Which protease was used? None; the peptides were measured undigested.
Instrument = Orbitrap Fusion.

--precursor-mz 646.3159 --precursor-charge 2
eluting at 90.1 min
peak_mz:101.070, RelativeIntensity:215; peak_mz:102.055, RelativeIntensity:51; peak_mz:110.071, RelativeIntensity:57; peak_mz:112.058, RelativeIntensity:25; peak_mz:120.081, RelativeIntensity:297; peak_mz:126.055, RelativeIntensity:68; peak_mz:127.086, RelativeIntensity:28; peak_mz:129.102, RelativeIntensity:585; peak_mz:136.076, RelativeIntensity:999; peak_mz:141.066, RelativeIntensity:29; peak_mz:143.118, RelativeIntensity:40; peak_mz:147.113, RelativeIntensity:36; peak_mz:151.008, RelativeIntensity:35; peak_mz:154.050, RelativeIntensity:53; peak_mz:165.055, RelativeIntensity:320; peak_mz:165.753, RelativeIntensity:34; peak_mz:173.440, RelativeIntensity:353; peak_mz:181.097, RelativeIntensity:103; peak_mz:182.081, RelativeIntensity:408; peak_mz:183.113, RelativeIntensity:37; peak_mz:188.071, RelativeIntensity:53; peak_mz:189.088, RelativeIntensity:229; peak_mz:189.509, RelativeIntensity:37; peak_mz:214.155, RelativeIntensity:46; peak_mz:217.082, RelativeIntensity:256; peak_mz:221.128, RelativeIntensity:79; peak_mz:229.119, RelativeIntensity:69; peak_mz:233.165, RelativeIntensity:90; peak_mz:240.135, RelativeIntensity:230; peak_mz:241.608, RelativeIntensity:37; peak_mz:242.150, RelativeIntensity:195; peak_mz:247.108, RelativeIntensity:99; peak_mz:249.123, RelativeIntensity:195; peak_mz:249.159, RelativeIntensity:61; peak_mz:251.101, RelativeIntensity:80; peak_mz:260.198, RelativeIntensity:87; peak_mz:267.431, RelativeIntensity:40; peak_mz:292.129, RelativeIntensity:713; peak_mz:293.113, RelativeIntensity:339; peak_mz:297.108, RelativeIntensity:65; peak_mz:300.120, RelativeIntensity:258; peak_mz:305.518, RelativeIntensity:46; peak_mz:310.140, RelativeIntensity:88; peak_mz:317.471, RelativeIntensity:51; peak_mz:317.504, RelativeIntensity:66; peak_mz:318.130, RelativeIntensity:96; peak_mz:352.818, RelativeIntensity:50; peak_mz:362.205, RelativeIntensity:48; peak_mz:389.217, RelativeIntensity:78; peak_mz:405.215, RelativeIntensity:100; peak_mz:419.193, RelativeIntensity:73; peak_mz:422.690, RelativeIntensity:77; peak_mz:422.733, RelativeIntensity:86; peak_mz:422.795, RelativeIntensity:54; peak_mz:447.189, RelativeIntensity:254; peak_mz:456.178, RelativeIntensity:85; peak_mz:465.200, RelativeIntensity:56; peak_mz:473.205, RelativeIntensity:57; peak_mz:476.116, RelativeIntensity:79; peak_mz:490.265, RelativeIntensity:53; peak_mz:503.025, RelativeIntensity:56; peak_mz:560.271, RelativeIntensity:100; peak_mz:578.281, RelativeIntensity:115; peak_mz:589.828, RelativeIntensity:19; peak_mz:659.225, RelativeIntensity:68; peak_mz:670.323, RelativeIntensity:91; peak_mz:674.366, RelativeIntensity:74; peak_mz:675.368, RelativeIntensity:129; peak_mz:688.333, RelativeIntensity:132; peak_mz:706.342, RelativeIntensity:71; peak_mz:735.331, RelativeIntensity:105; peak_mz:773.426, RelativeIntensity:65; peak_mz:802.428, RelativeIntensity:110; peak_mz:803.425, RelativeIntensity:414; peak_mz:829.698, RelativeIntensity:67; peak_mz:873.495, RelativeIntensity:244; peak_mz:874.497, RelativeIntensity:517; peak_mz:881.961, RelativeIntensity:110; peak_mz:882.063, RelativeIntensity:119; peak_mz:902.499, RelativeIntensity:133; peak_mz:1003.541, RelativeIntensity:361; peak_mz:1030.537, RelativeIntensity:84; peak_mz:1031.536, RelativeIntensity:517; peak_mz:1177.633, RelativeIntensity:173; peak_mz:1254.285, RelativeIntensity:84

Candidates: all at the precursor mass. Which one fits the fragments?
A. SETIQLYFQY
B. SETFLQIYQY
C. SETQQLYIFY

The answer is B. How many b and y ions match? 4 for A, 8 for B and 3 for C.

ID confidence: secure
Assigned peaks:
136.076: imm Y
292.129: y2-H2O
182.081: y1
293.113: y2-NH3
120.081: imm F
300.120: b3-H2O
217.082: b2
447.189: b4-H2O
189.088: a2
101.070: imm Q
688.333: b6-H2O
578.281: b5
560.271: b5-H2O
405.215: QIY internal
318.130: b3
310.140: y2
456.178: y3-NH3
389.217: FLQ internal
706.342: b6
473.205: y3
465.200: b4
490.265: TFLQ internal
102.055: imm E
362.205: TFL internal